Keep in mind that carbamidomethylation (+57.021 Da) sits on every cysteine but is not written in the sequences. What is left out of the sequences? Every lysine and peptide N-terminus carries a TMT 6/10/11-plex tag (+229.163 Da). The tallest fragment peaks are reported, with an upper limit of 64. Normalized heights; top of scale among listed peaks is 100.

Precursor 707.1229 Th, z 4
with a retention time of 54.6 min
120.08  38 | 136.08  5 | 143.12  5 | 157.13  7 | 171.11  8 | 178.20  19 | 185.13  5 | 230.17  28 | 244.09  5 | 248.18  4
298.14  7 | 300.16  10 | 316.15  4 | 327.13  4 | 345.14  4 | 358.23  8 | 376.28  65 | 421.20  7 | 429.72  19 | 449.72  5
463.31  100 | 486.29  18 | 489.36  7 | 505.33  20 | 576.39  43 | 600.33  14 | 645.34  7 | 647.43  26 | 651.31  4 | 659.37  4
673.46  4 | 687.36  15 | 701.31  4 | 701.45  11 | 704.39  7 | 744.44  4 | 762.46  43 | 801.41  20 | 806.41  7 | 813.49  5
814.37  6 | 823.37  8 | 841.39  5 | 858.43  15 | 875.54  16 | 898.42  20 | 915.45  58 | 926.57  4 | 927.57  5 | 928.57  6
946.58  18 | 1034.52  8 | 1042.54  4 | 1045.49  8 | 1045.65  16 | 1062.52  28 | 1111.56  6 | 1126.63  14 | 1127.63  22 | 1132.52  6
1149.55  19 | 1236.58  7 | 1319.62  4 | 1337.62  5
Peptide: QQNSNGGFSSTQDTVVALDALSK, probability 99%
Modifications: only the fixed ones
Monoisotopic mass: 2824.4609 Da
Backbone bonds with an ion: 19 of 22
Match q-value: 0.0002
Observed mass: 2824.462 Da
Annotation: imm F (120.08), VA-28 internal (143.12), AL-28 internal (157.13), VA internal (171.11), AL internal (185.13), intact tag (230.17), QD internal (244.09), DTV-18 internal (298.14), ALD internal (300.16), DTV internal (316.15), TQD-18 internal (327.13), TQD internal (345.14), b_1 (358.23), y_1 (376.28), y_2 (463.31), b_2 (486.29), y_3 (576.39), b_3 (600.33), y_4 (647.43), a_4 (659.37), b_4 (687.36), y_5-18 (744.44), y_5 (762.46), b_5 (801.41), b_6 (858.43), y_6 (875.54), b_7-17 (898.42), b_7 (915.45), y_7-18 (928.57), y_7 (946.58), a_8 (1034.52), b_8-17 (1045.49), y_8 (1045.65), b_8 (1062.52), b_9-17 (1132.52), b_9 (1149.55), b_10 (1236.58), b_11-18 (1319.62), b_11 (1337.62)

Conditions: Material from Mus musculus was analysed. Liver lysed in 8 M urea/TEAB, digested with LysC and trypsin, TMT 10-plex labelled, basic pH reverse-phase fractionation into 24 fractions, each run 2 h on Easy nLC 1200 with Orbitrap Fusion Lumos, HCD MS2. Sample details: run type: fraction series; material: liver; genotype: Hlcs floxed; time: 24 h fasted; tmt mix: eGFP-injected control and iCre-injected Hlcs liver knockout; fraction: 2. Proteolysis was carried out with trypsin. Run on Orbitrap Fusion Lumos, fragmented with HCD.